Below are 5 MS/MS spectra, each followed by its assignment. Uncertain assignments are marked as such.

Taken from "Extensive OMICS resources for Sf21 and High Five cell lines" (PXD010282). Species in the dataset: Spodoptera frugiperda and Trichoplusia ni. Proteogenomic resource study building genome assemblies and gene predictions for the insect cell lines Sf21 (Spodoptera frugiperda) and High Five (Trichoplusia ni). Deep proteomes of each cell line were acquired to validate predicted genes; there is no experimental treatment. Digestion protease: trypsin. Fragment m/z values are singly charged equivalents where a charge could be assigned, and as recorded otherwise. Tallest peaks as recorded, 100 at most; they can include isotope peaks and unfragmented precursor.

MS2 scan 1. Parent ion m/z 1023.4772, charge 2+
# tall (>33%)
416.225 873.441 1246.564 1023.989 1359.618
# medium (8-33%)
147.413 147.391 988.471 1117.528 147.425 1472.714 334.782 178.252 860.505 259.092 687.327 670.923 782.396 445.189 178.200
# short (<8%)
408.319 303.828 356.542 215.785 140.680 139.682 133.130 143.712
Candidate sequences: {"SDLEELLEEN(deam)SQEIPSGR": "high"}
Modifications: deamidation on N10; Share of listed intensity explained: 62%
What each peak is: {"416.225": "y(4)", "873.441": "y(8)", "988.471": "y(9)", "1117.528": "y(10)", "1246.564": "y(11)", "1359.618": "y(12)", "1472.714": "y(13)", "445.189": "b(4)", "687.327": "b(6)", "782.396": "b(7)-18", "259.092": "EE internal"}

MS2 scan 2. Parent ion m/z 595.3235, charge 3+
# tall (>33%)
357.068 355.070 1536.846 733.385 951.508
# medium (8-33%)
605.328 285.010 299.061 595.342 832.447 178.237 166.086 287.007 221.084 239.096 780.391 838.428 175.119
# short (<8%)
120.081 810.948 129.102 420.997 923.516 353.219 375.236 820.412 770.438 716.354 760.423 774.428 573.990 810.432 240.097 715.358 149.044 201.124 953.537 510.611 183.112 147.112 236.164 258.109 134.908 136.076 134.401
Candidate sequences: {"VM(ox)GPRPPSIVQTELSR isolated at M+1": "moderate", "VMGP(ox)RPPSIVQTELSR isolated at M+1": "very low", "VMGPRP(ox)PSIVQTELSR isolated at M+1": "very low", "VMGPRPP(ox)SIVQTELSR isolated at M+1": "very low"}
The peaks do not settle the modification site.
What each peak is for the first candidate: {"175.119": "y(1)", "375.236": "y(3)", "605.328": "y(5)", "733.385": "y(6)", "832.447": "y(7)", "1536.846": "y(14)", "838.428": "b(8)", "951.508": "b(9)", "716.354": "y(6)-17", "760.423": "y(14)-17(2+)", "183.112": "b(2)-64", "774.428": "b(8)-64", "820.412": "b(8)-18", "810.432": "a(8)", "923.516": "a(9)"}

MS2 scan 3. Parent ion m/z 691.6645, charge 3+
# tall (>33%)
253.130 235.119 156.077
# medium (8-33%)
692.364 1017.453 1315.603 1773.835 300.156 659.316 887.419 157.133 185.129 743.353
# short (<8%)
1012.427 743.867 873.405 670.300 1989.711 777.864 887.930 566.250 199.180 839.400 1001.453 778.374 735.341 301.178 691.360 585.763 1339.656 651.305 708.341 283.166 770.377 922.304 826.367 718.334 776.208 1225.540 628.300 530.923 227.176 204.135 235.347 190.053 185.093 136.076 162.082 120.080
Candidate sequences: {"IADPSHNISHQDVASFTPH": "very high"}
Modifications: none; Share of listed intensity explained: 63%
What each peak is: {"156.077": "y(1)", "253.130": "y(2)", "659.316": "y(6)", "873.405": "y(8)", "1773.835": "y(16)", "887.419": "y(16)(2+)", "185.129": "b(2)", "300.156": "b(3)", "735.341": "b(7)", "1315.603": "b(12)", "743.353": "b(14)(2+)", "235.119": "y(2)-18", "718.334": "y(13)-17(2+)", "777.864": "b(15)-18(2+)", "157.133": "a(2)", "185.093": "PS internal", "120.080": "imm(F)"}

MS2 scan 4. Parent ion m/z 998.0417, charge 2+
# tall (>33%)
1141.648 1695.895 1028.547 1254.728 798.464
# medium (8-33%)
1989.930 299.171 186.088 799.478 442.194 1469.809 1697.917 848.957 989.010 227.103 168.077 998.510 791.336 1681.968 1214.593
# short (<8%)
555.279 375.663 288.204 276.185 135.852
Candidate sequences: {"QGIPESQIITEPYLHLR isolated at M+1": "very high"}
Modifications: none; Share of listed intensity explained: 78%
What each peak is: {"288.204": "y(2)", "798.464": "y(6)", "1028.547": "y(8)", "1141.648": "y(9)", "1254.728": "y(10)", "1469.809": "y(12)", "1695.895": "y(14)", "186.088": "b(2)", "299.171": "b(3)", "168.077": "b(2)-18", "989.010": "parent-17(2+)", "227.103": "PE internal", "442.194": "PESQ internal", "555.279": "PESQI internal"}

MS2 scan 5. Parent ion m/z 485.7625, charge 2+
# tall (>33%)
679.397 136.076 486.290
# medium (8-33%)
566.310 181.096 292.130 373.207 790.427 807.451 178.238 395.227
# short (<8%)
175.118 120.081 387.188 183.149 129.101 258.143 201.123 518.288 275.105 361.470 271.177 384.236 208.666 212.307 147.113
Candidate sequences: {"YQLFMLR": "very high"}
Modifications: none; Share of listed intensity explained: 64%
What each peak is: {"175.118": "y(1)", "566.310": "y(4)", "679.397": "y(5)", "807.451": "y(6)", "292.130": "b(2)", "271.177": "y(2)-17", "790.427": "y(6)-17", "275.105": "b(2)-17", "120.081": "imm(F)", "136.076": "imm(Y)"}